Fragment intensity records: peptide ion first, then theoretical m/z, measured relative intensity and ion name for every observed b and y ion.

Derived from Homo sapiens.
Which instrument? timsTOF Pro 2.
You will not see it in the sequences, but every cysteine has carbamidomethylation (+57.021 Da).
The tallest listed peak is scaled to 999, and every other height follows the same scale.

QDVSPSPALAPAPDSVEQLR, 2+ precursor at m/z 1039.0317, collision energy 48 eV
343.1612 563 b3
430.1932 630 b4
527.2460 939 b5
545.3042 610 y4
614.2780 309 b6
644.3726 577 y5
731.4046 570 y6
782.3679 711 b8
895.4520 965 b9
943.4843 704 y8
966.4891 469 b10
1014.5214 141 y9
1111.5742 999 y10
1134.5790 771 b12
1182.6113 557 y11
1366.7325 369 y13
1463.7853 188 y14

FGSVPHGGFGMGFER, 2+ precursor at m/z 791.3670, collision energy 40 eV
292.1292 674 b3
625.3093 545 b6
696.3134 999 y6
843.3818 484 y7
900.4033 435 y8
957.4247 729 y9
1094.4836 527 y10
1191.5364 441 y11

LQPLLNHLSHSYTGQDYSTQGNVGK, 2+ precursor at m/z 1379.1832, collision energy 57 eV
303.2027 791 y3
417.2456 805 y4
474.2671 721 y5
790.4053 645 y8
816.4727 465 b7
929.5567 999 b8
953.4687 409 y9
1016.5887 687 b9
1153.6477 465 b10

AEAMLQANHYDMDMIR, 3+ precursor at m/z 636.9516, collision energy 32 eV
272.1241 519 b3
403.1646 580 b4
540.7337 106 y8^2+
633.2737 569 y10^2+
665.3109 642 y5
697.3030 653 y11^2+
753.8450 642 y12^2+
780.3379 419 y6
819.3653 480 y13^2+
854.8839 999 y14^2+
1080.4601 854 y8
1194.5031 307 y9
1265.5402 296 y10

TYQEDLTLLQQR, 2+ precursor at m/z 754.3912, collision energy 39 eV
303.1775 552 y2
431.2361 579 y3
544.3202 546 y4
637.2464 568 b5
657.4042 999 y5
750.3304 646 b6
758.4519 381 y6
871.5359 353 y7
986.5629 635 y8
1077.5463 899 b9
1115.6055 287 y9
1243.6641 254 y10

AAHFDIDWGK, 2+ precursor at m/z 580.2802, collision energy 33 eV
280.1404 539 b3
390.2136 718 y3
427.2088 700 b4
542.2358 379 b5
618.3246 723 y5
655.3198 798 b6
733.3515 999 y6
770.3468 419 b7
880.4199 666 y7
1013.4476 534 b9

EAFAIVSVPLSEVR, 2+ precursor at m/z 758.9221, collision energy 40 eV
348.1554 435 b3
403.2299 421 y3
419.1925 999 b4
532.2766 328 b5
631.3450 421 b6
700.3988 578 y6
799.4672 621 y7
886.4993 385 y8
985.5677 657 y9
1098.6517 628 y10
1169.6888 899 y11

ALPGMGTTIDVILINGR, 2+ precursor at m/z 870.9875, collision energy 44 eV
339.2027 675 b4
346.1833 477 y3
527.2646 604 b6
572.3515 223 y5
628.3123 623 b7
685.4355 929 y6
729.3600 477 b8
784.5040 490 y7
899.5309 999 y8
1012.6149 936 y9
1113.6626 706 y10
1214.7103 350 y11
1271.7318 248 y12
1402.7722 235 y13
1459.7937 375 y14

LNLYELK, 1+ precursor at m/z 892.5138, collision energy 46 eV
341.2183 999 b3
389.2395 377 y3
504.2816 333 b4
552.3028 403 y4
633.3243 793 b5
665.3868 868 y5
746.4083 259 b6
779.4298 381 y6

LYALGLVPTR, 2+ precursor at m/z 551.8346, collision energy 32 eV
277.1547 307 b2
348.1918 321 b3
373.2194 404 y3
461.2758 340 b4
472.2878 238 y4
518.2973 399 b5
585.3719 249 y5
642.3933 999 y6
755.4774 733 y7
826.5145 875 y8
827.5026 216 b8
989.5778 216 y9